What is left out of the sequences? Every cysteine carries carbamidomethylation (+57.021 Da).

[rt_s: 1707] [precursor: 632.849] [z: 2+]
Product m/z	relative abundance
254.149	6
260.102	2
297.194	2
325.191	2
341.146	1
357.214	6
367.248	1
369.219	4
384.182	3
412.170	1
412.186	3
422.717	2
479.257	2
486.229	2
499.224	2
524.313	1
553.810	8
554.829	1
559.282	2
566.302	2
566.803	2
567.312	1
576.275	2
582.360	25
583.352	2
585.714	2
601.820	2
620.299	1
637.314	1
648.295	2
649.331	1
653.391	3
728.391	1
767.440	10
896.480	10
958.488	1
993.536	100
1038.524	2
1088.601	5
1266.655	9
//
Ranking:
- ASLPENAPKPAGL: 0.99
Mods: none | Calculated monoisotopic mass: 1263.6823 Da | Explained intensity: 78% | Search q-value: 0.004 | Order taken from the database: A1-S2, P8-K9, P10-G12
Fragment annotation: 254.149 = b3-H2O+, 297.194 = int(APK), 341.146 = int(PEN), 357.214 = y4+, 369.219 = b4+, 553.810 = y11++, 567.312 = b12++, 582.360 = y6+, 653.391 = y7+, 767.440 = y8+, 896.480 = y9+, 993.536 = y10+, 1088.601 = y11-H2O+

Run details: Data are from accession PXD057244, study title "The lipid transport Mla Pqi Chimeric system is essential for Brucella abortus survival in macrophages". The sample under study is from Brucella abortus. Sample conditions: material: cell lysate; extract: Strep-tag affinity pull-down of MpcA (MagStrep XT beads). Digestion protease: trypsin. Acquisition was done on timsTOF Pro.